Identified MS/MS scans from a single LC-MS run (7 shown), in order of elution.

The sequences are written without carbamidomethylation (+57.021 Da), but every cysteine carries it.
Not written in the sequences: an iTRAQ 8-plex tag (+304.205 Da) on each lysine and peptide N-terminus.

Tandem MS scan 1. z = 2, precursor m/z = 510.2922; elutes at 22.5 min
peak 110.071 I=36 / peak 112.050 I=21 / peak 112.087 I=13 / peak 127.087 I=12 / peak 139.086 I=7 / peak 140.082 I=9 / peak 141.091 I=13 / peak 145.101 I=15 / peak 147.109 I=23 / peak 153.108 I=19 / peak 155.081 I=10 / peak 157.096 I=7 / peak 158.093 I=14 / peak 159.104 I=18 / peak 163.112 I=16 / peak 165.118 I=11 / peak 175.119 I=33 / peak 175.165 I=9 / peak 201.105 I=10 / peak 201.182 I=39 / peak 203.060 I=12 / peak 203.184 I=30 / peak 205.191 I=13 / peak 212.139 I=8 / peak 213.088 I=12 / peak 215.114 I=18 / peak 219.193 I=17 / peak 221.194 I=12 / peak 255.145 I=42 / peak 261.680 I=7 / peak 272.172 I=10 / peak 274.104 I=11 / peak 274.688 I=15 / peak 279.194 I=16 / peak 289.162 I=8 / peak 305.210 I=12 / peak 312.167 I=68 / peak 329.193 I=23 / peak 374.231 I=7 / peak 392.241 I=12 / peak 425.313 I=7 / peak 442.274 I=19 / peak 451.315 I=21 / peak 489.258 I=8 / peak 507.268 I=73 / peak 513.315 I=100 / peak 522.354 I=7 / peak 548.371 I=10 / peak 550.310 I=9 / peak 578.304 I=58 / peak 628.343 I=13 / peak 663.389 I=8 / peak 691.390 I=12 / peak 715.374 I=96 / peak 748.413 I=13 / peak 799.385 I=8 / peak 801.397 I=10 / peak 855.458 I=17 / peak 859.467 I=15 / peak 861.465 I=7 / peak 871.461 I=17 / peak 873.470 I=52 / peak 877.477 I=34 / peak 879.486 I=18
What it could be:
- SDAIGPR: confident
Modifications: only the fixed ones; Calculated mass: 1018.5714 Da; Order not shown by the fragments: none
Fragment annotation: y5 at 513.315, b2 at 507.268, y3-17 at 312.167, b3 at 578.304, y2-17 at 255.145, y1 at 175.119, y3 at 329.193, y4 at 442.274, y1-17 at 158.093, y6 at 628.343, Imm-R-17 at 112.087, b5 at 748.413, whole tag at 305.210, b1 at 392.241, b4 at 691.390, y2 at 272.172, a3 at 550.310, b2-18 at 489.258

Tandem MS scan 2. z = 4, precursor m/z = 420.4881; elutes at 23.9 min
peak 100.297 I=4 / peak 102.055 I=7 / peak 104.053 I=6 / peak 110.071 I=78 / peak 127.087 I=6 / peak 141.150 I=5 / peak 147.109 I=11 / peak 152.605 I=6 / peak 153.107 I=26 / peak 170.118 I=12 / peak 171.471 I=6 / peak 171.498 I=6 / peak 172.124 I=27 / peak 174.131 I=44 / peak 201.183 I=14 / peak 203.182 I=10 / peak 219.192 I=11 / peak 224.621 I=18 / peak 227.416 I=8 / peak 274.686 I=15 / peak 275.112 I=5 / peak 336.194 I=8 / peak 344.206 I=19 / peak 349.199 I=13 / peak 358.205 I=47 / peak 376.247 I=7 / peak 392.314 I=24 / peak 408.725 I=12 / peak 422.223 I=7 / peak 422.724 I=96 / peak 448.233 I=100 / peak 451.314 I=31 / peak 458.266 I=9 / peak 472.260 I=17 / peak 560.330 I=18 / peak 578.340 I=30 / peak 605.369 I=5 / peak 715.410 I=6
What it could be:
- ATTHEVMGPK: confident
Modifications: only the fixed ones; Calculated mass: 1677.9333 Da; Order not shown by the fragments: M7-G8
Fragment annotation: b5^2+ at 422.724, Imm-H at 110.071, b4^2+ at 358.205, y1 at 451.314, b3 at 578.340, b3-18 at 560.330, b6^2+ at 472.260, y2^2+ at 274.686, b4-18^2+ at 349.199, Imm-E at 102.055, b1 at 376.247, b4 at 715.410, Imm-M at 104.053

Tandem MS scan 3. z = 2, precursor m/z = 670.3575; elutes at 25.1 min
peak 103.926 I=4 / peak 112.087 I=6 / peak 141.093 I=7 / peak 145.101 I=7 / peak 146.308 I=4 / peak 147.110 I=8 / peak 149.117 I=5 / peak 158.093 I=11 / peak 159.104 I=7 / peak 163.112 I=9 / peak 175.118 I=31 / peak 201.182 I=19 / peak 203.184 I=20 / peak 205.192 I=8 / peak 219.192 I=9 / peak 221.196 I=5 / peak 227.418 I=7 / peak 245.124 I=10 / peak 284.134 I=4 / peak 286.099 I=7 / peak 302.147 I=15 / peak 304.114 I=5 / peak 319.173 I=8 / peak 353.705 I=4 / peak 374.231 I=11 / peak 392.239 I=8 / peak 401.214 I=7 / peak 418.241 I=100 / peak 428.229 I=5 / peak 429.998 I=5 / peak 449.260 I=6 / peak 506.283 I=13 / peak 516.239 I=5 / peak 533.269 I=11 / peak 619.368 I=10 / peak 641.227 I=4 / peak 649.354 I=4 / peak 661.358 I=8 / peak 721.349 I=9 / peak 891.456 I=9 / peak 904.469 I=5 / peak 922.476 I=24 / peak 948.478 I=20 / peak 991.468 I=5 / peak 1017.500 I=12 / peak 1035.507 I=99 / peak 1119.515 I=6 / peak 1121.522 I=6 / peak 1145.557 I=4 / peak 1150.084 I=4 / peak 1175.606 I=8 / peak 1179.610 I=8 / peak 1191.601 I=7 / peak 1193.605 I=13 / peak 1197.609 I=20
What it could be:
- SGGLSTDVGSR: confident
Modifications: only the fixed ones; Calculated mass: 1338.7046 Da; Order not shown by the fragments: S5-T6, G9-S10
Fragment annotation: y4 at 418.241, y1 at 175.118, b7 at 922.476, y10 at 948.478, y3-17 at 302.147, b3 at 506.283, y1-17 at 158.093, y5 at 533.269, b4 at 619.368, y2-17 at 245.124, y7 at 721.349, y9 at 891.456, b1 at 392.239, y3 at 319.173, parent-18^2+ at 661.358, y4-17 at 401.214, b2 at 449.260, Imm-R-17 at 112.087, y5-17 at 516.239, b7-18 at 904.469, int. STD at 304.114

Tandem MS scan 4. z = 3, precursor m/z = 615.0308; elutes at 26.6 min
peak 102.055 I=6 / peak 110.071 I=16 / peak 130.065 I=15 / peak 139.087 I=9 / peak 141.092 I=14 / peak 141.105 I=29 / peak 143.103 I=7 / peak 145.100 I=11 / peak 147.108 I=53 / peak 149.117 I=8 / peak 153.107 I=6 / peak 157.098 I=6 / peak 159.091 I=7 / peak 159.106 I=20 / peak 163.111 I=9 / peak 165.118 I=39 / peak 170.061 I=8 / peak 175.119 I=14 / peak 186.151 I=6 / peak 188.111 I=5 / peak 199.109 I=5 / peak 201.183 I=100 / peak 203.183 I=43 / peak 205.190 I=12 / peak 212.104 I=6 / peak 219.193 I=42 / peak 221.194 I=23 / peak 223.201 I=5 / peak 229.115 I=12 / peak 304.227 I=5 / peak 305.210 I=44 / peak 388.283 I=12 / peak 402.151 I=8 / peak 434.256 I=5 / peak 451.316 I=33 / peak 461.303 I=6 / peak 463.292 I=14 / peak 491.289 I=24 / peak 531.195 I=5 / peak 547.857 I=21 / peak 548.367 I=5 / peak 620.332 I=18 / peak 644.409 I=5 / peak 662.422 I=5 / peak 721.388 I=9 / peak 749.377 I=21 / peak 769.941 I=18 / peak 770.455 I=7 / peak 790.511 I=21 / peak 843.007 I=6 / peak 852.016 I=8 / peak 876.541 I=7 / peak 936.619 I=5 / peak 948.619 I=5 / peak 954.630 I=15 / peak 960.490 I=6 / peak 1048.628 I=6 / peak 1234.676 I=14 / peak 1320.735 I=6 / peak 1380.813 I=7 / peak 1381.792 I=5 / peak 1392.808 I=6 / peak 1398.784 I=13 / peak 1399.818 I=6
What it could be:
- WEEPNKK: fairly confident
Modifications: only the fixed ones; Calculated mass: 1842.0768 Da; Order not shown by the fragments: P4-K6
Fragment annotation: whole tag at 305.210, y1 at 451.316, b1 at 491.289, y4^2+ at 547.857, b3 at 749.377, b2 at 620.332, a1 at 463.292, a3 at 721.388, Imm-W at 159.091, Imm-E at 102.055

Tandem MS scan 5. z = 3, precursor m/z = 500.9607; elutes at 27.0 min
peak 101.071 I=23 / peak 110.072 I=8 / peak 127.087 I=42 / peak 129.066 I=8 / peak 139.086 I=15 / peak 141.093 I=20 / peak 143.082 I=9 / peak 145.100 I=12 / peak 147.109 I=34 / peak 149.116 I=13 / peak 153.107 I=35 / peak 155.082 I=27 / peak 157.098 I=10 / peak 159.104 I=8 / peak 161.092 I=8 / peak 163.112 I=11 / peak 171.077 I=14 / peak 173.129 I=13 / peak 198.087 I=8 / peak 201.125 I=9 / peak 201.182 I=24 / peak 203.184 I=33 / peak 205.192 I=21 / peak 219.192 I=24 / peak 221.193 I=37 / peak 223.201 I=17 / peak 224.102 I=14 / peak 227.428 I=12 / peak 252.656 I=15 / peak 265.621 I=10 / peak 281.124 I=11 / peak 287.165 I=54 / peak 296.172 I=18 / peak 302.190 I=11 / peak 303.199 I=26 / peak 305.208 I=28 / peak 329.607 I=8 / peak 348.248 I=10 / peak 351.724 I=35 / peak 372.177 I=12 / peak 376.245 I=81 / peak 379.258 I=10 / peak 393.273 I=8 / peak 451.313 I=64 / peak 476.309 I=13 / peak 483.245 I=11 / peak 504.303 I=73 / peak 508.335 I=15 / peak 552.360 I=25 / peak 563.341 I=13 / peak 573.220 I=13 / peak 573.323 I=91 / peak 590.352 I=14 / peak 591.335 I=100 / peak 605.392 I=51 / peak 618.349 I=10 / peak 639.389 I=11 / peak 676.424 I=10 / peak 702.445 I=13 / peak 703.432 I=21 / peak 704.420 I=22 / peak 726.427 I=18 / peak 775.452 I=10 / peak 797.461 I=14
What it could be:
- AQSLASSTK: fairly confident
Modifications: only the fixed ones; Calculated mass: 1499.8769 Da; Order not shown by the fragments: none
Fragment annotation: b3 at 591.335, b3-18 at 573.323, b1 at 376.245, b2 at 504.303, y1 at 451.313, whole tag at 305.208, y2 at 552.360, Imm-Q at 101.071, b4 at 704.420, y4 at 726.427, y5 at 797.461, a3 at 563.341, a2 at 476.309, y3 at 639.389, a1 at 348.248, a4 at 676.424, b5 at 775.452

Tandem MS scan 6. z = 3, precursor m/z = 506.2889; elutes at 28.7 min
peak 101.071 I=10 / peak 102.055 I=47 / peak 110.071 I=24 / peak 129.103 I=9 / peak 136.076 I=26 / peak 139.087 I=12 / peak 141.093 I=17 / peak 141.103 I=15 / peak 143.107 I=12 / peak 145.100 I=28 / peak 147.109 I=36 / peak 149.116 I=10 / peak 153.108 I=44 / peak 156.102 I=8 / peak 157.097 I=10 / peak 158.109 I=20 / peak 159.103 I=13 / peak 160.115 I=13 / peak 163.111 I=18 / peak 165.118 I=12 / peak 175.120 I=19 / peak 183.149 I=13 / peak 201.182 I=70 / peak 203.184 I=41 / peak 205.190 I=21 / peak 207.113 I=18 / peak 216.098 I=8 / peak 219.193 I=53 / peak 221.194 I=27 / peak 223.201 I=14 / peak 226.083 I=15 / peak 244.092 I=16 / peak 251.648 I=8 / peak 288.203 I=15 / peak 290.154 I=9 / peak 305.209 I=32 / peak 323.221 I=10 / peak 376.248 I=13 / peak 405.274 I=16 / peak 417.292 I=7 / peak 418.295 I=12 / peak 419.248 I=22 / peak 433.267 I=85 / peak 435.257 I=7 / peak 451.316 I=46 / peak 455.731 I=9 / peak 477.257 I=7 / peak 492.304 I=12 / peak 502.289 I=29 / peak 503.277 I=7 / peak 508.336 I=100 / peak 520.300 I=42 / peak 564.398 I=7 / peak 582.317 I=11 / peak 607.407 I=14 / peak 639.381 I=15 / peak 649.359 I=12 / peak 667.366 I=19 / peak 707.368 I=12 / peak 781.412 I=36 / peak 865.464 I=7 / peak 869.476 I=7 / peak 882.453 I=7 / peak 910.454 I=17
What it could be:
- QSFNEVGK: confident
Modifications: only the fixed ones; Calculated mass: 1515.8507 Da; Order not shown by the fragments: none
Fragment annotation: y2 at 508.336, b1 at 433.267, Imm-E at 102.055, y1 at 451.316, b2 at 520.300, b4 at 781.412, whole tag at 305.209, b2-18 at 502.289, b3 at 667.366, b5 at 910.454, a1 at 405.274, a3 at 639.381, y3 at 607.407, a2 at 492.304, b3-18 at 649.359, Imm-Q at 101.071, a5 at 882.453, b2-17 at 503.277

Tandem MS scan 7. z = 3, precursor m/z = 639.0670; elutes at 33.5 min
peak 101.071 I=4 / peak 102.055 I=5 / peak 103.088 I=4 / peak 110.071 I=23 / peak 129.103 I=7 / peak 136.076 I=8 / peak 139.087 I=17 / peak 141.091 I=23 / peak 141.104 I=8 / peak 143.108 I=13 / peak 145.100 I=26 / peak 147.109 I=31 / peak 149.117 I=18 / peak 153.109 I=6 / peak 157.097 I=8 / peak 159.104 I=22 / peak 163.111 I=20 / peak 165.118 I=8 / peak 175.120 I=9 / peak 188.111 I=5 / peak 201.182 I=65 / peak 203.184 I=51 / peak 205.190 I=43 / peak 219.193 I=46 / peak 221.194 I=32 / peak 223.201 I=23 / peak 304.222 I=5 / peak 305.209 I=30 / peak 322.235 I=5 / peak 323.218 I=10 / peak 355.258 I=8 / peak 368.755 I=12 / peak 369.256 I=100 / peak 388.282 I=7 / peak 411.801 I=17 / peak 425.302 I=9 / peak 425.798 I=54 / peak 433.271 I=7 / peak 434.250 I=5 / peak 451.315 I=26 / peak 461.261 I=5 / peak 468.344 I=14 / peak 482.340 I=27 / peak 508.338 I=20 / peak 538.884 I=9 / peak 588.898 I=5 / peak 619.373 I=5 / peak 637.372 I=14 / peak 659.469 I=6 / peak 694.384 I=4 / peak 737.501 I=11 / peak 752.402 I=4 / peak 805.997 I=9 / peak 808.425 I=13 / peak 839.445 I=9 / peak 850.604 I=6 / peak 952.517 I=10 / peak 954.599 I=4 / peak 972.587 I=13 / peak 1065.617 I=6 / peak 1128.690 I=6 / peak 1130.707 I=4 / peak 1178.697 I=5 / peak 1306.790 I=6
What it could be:
- KIILSDEGK: confident
Modifications: only the fixed ones; Calculated mass: 1914.1918 Da; Order not shown by the fragments: none
Fragment annotation: b1^2+ at 369.256, b2^2+ at 425.798, whole tag at 305.209, b3^2+ at 482.340, y1 at 451.315, y2 at 508.338, y3 at 637.372, b1 at 737.501, y6 at 952.517, y5 at 839.445, b4^2+ at 538.884, y7 at 1065.617, b2 at 850.604, y8 at 1178.697, y3-18 at 619.373, Imm-E at 102.055, y4 at 752.402

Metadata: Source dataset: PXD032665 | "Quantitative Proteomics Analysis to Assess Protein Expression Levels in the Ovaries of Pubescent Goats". Species: Capra hircus. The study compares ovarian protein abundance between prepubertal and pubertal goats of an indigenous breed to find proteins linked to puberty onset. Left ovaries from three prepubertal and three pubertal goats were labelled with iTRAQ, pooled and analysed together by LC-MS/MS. Sample details: strain: Anhui white goat; material: ovary; itraq mix: prepubertal and pubertal ovaries. The proteins had been digested by trypsin. Data acquired on Q Exactive HF.